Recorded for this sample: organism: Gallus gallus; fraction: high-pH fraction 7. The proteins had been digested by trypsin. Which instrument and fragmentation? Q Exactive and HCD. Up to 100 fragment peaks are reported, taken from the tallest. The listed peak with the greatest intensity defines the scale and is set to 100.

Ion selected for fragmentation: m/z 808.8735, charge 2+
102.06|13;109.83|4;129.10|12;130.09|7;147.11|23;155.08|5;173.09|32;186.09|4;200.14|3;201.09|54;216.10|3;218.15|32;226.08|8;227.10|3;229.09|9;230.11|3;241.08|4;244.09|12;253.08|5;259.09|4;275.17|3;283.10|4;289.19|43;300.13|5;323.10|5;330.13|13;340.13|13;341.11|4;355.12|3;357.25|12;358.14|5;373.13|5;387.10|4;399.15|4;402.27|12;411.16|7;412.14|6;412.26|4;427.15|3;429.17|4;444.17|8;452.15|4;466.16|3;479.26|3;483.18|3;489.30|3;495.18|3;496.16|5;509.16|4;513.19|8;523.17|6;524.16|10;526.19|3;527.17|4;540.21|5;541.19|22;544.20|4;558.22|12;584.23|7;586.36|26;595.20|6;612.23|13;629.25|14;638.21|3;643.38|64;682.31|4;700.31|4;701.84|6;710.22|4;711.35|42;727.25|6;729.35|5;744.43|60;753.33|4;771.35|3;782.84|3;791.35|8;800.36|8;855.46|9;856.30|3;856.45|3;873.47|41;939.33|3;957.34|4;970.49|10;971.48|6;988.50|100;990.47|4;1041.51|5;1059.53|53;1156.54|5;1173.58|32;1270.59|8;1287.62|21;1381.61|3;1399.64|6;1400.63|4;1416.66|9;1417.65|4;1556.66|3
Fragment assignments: 147.11 (y1) | 218.15 (y2) | 289.19 (y3) | 402.27 (y4) | 489.30 (y5) | 586.36 (y6) | 643.38 (y7) | 744.43 (y8) | 873.47 (y9) | 988.50 (y10) | 1059.53 (y11) | 1173.58 (y12) | 1287.62 (y13) | 1416.66 (y14) | 201.09 (b2) | 330.13 (b3) | 444.17 (b4) | 558.22 (b5) | 629.25 (b6) | 129.10 (y1-H2O) | 130.09 (y1-NH3) | 200.14 (y2-H2O) | 855.46 (y9-H2O) | 970.49 (y10-H2O) | 1156.54 (y12-NH3) | 1270.59 (y13-NH3) | 1399.64 (y14-NH3) | 427.15 (b4-NH3) | 540.21 (b5-H2O) | 541.19 (b5-NH3) | 612.23 (b6-NH3) | 727.25 (b7-NH3) | 856.30 (b8-NH3) | 957.34 (b9-NH3) | 173.09 (a2) | 800.36 (p-NH3(2+)) | 155.08 (int(GP)) | 186.09 (int(NA)) | 216.10 (int(EN-CO)) | 226.08 (int(EN-H2O)) | 229.09 (int(NN)) | 241.08 (int(EE-H2O)) | 244.09 (int(EN)) | 259.09 (int(EE)) | 300.13 (int(NNA)) | 340.13 (int(ENN-H2O)) | 358.14 (int(ENN)) | 373.13 (int(EEN)) | 429.17 (int(ENNA)) | 102.06 (E immonium)
Top candidate: AEENNADETGPSLAAK
Certainty: 0.99
Not ruled out: nothing close
Mods: none
Molecular formula: C65H105N19O29
Monoisotopic mass: 1615.7326 Da
Precursor mass error: -0.1 ppm
Matched intensity: 77%
Backbone bonds with an ion: 14 of 15
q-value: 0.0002
Observed mass: 1615.732 Da
Residues whose order the peaks leave open: A1-E2